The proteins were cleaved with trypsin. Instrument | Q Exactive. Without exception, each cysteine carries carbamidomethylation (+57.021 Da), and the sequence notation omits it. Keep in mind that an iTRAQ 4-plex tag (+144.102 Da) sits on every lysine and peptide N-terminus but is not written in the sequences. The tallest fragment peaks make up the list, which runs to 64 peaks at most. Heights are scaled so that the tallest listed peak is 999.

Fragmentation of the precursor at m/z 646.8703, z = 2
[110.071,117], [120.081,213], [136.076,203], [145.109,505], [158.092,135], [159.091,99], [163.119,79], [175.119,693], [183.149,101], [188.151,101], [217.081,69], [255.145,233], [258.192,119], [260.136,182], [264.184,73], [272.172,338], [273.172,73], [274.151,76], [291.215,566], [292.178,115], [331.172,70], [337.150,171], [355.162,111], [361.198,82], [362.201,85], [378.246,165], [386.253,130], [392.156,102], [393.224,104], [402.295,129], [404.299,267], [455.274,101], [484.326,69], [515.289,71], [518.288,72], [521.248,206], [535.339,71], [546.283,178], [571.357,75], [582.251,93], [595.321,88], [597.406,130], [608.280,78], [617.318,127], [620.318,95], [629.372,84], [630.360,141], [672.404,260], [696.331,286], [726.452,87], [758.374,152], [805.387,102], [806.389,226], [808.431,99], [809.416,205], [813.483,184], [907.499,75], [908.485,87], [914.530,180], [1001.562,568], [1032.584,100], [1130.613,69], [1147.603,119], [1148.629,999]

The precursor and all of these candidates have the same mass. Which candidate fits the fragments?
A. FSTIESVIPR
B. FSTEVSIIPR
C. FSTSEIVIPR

C: FSTSEIVIPR. How many b and y ions does each candidate match? 10 for A, 7 for B and 12 for C.

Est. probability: 0.99
Assigned peaks: 120.08: imm. F, 145.11: cleaved tag, 158.09: y1-NH3, 175.12: y1, 255.15: y2-NH3, 264.18: a1, 272.17: y2, 292.18: b1, 361.20: b2-H2O, 484.33: y4, 597.41: y5, 696.33: b5, 726.45: y6, 809.42: b6, 813.48: y7, 908.49: b7, 914.53: y8, 1001.56: y9